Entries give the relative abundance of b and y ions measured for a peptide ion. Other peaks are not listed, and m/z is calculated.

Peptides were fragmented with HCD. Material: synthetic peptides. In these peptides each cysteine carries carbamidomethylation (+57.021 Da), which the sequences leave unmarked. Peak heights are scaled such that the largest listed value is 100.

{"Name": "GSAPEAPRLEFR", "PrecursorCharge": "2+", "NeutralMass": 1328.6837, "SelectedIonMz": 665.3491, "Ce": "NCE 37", "peak_list": [[145.061,13,"b2"],[175.119,41,"y1"],[216.098,2,"b3"],[313.151,3,"b4"],[322.187,100,"y2"],[409.238,10,"y6 2+"],[442.193,2,"b5"],[444.756,42,"y7 2+"],[451.230,3,"y3"],[509.277,1,"y8 2+"],[513.230,2,"b6"],[557.804,30,"y9 2+"],[564.314,9,"y4"],[593.322,9,"y10 2+"],[636.838,3,"y11 2+"],[766.384,6,"b8"],[817.468,4,"y6"],[879.468,2,"b9"],[888.505,2,"y7"],[1008.511,30,"b10"],[1017.548,1,"y8"],[1114.600,4,"y9"],[1155.579,4,"b11"]]}

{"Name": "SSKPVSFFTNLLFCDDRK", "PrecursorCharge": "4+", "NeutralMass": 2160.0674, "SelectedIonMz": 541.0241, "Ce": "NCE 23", "peak_list": [[152.111,1,"y2 2+"],[175.071,2,"b2"],[293.663,5,"b6 2+"],[303.166,2,"b3"],[303.214,2,"y2"],[347.153,2,"y5 2+"],[367.198,4,"b7 2+"],[418.241,2,"y3"],[420.687,6,"y6 2+"],[427.880,9,"y10 3+"],[440.732,7,"b8 2+"],[476.903,21,"y11 3+"],[477.229,25,"y7 2+"],[491.256,5,"b9 2+"],[499.287,7,"b5"],[525.926,11,"y12 3+"],[533.268,1,"y4"],[533.771,13,"y8 2+"],[548.277,1,"b10 2+"],[586.320,24,"b6"],[590.793,39,"y9 2+"],[604.819,3,"b11 2+"],[620.310,1,"y15 3+"],[641.316,100,"y10 2+"],[663.008,7,"y16 3+"],[692.019,4,"y17 3+"],[693.298,4,"y5"],[714.851,87,"y11 2+"],[733.388,32,"b7"],[788.385,19,"y12 2+"],[831.901,6,"y13 2+"],[840.367,5,"y6"],[880.456,6,"b8"],[929.961,2,"y15 2+"],[953.451,4,"y7"]]}

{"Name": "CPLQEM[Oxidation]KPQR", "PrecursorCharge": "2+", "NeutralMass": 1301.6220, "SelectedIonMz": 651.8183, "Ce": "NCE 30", "peak_list": [[175.119,39,"y1"],[258.091,10,"b2"],[371.175,100,"b3"],[400.230,89,"y3"],[499.233,13,"b4"],[523.277,47,"y8 2+"],[571.803,62,"y9 2+"],[628.276,13,"b5"],[804.403,46,"y6"],[932.462,60,"y7"],[1045.546,23,"y8"]]}

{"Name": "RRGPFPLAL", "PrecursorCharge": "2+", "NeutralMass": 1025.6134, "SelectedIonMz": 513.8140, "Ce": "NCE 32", "peak_list": [[132.102,56,"y1"],[203.139,44,"y2"],[307.680,21,"b5 2+"],[313.210,14,"b2"],[356.206,46,"b6 2+"],[412.748,100,"b7 2+"],[448.267,83,"b8 2+"],[614.352,24,"b5"],[657.397,6,"y6"],[824.489,12,"b7"]]}

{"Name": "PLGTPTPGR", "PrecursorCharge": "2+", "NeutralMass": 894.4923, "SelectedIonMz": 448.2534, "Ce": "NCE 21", "peak_list": [[175.119,1,"y1"],[211.144,52,"b2"],[232.140,1,"y2"],[264.150,2,"y5 2+"],[268.166,12,"b3"],[314.674,1,"y6 2+"],[329.193,4,"y3"],[369.213,62,"b4"],[399.727,2,"y8 2+"],[430.241,3,"y4"],[466.266,1,"b5"],[527.294,100,"y5"],[567.314,4,"b6"],[628.341,7,"y6"],[685.363,89,"y7"],[798.447,17,"y8"]]}

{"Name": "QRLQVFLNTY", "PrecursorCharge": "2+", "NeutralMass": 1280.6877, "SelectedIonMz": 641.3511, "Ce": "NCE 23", "peak_list": [[182.081,100,"y1"],[285.167,4,"b2"],[397.172,13,"y3"],[443.269,6,"b7 2+"],[500.290,14,"b8 2+"],[510.256,7,"y4"],[526.310,6,"b4"],[550.814,42,"b9 2+"],[625.378,27,"b5"],[657.324,3,"y5"],[772.446,31,"b6"],[885.531,43,"b7"],[999.573,32,"b8"]]}

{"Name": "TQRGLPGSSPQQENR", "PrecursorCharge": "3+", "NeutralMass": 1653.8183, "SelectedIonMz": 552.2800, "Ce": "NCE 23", "peak_list": [[175.119,2,"y1"],[273.635,1,"y4 2+"],[289.162,3,"y2"],[327.190,3,"b6 2+"],[355.701,4,"b7 2+"],[386.191,100,"y6 2+"],[399.217,8,"b8 2+"],[418.204,7,"y3"],[429.707,18,"y7 2+"],[442.733,25,"b9 2+"],[443.236,12,"b4"],[473.223,3,"y8 2+"],[491.259,2,"b10 2+"],[546.263,47,"y4"],[550.260,30,"y10 2+"],[555.289,6,"b11 2+"],[556.320,22,"b5"],[619.318,3,"b12 2+"],[635.313,9,"y12 2+"],[674.322,7,"y5"],[683.839,4,"b13 2+"],[710.394,4,"b7"],[771.374,40,"y6"],[797.426,11,"b8"],[858.406,3,"y7"],[884.458,33,"b9"],[1002.460,2,"y9"]]}

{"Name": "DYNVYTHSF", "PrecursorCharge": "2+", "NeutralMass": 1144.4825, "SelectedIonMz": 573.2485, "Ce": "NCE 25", "peak_list": [[166.086,87,"y1"],[253.118,8,"y2"],[279.098,38,"b2"],[377.182,3,"y6 2+"],[390.177,25,"y3"],[393.140,54,"b3"],[434.203,6,"y7 2+"],[447.193,4,"b7 2+"],[491.225,34,"y4"],[492.209,20,"b4"],[515.735,2,"y8 2+"],[654.288,100,"y5"],[753.357,40,"y6"],[867.400,91,"y7"],[893.379,2,"b7"],[1030.463,4,"y8"]]}

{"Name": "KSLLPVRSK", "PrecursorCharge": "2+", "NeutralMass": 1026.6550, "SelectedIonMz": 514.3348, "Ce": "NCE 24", "peak_list": [[147.113,13,"y1"],[216.134,7,"b2"],[234.145,4,"y2"],[329.218,7,"b3"],[441.282,5,"b8 2+"],[442.302,37,"b4"],[450.287,76,"y8 2+"],[586.367,100,"y5"],[699.451,28,"y6"],[812.535,35,"y7"],[899.567,79,"y8"]]}

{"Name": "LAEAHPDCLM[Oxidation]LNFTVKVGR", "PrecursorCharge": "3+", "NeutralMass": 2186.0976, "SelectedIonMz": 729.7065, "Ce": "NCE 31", "peak_list": [[175.119,24,"y1"],[185.128,37,"b2"],[232.140,33,"y2"],[279.690,3,"y5 2+"],[314.171,26,"b3"],[330.214,18,"y6 2+"],[331.209,43,"y3"],[385.208,13,"b4"],[403.748,30,"y7 2+"],[447.692,17,"b8 2+"],[459.304,63,"y4"],[460.769,13,"y8 2+"],[504.234,21,"b9 2+"],[517.311,16,"y9 2+"],[522.267,78,"b5"],[558.372,59,"y5"],[577.752,39,"b10 2+"],[647.371,3,"y11 2+"],[659.420,100,"y6"],[691.316,12,"b12 2+"],[727.386,12,"y12 2+"],[734.347,6,"b7"],[764.850,4,"b13 2+"],[784.900,10,"y13 2+"],[806.488,78,"y7"],[833.426,89,"y14 2+"],[894.377,34,"b8"],[901.956,9,"y15 2+"],[920.531,83,"y8"],[937.474,4,"y16 2+"],[1001.995,5,"y17 2+"],[1007.461,43,"b9"],[1033.615,46,"y9"],[1037.514,5,"y18 2+"],[1154.497,32,"b10"],[1180.651,5,"y10"],[1267.581,9,"b11"],[1381.624,4,"b12"]]}

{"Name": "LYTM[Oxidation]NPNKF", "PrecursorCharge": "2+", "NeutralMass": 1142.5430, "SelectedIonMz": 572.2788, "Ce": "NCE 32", "peak_list": [[166.086,12,"y1"],[277.155,32,"b2"],[294.181,22,"y2"],[378.202,8,"b3"],[383.681,2,"y6 2+"],[408.224,5,"y3"],[434.205,7,"y7 2+"],[489.739,2,"b8 2+"],[505.277,45,"y4"],[515.737,4,"y8 2+"],[525.238,4,"b4"],[619.320,26,"y5"],[639.281,9,"b5"],[736.333,1,"b6"],[766.355,19,"y6"],[850.376,10,"b7"],[867.403,100,"y7"],[1030.466,28,"y8"]]}

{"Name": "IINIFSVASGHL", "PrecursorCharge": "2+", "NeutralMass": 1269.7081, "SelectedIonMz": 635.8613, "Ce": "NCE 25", "peak_list": [[132.102,1,"y1"],[227.175,32,"b2"],[269.161,3,"y2"],[326.182,4,"y3"],[341.218,55,"b3"],[413.214,11,"y4"],[454.302,22,"b4"],[484.251,18,"y5"],[522.777,4,"y10 2+"],[570.314,1,"b11 2+"],[579.319,4,"y11 2+"],[583.320,11,"y6"],[601.371,5,"b5"],[670.352,41,"y7"],[688.403,2,"b6"],[787.471,1,"b7"],[817.420,100,"y8"],[858.508,1,"b8"],[930.504,22,"y9"],[1044.547,92,"y10"],[1157.631,5,"y11"]]}